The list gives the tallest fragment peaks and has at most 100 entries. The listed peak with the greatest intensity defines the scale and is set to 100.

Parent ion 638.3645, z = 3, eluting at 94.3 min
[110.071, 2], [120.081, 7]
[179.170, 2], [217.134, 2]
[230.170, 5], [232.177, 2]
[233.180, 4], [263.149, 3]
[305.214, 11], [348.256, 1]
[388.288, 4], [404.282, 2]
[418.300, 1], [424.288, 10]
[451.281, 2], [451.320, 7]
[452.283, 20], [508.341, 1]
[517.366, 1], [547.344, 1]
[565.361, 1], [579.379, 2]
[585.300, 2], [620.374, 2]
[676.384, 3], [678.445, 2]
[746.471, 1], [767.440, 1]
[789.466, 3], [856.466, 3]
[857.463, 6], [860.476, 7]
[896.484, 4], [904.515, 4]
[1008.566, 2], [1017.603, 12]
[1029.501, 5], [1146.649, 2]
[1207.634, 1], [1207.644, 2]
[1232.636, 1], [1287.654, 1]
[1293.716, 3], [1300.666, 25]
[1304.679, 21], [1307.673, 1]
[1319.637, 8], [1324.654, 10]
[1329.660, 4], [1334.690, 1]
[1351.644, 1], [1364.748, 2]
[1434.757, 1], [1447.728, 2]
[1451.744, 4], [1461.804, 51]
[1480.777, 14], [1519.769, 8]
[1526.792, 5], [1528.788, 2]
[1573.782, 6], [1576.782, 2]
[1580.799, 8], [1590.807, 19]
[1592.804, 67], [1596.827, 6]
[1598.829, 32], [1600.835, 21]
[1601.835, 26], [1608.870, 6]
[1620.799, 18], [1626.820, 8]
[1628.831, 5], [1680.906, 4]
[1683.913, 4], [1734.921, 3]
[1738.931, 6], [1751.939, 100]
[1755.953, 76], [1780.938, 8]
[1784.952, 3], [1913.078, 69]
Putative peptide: no reliable match

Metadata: The sample was sourced from Rattus norvegicus. Sample conditions: material: hippocampus; time: aged (70 weeks old at start); tmt mix: ethanol gavage and water gavage rats; fraction: 20. Proteolysis: trypsin. The mass spectrometer was Q Exactive HF.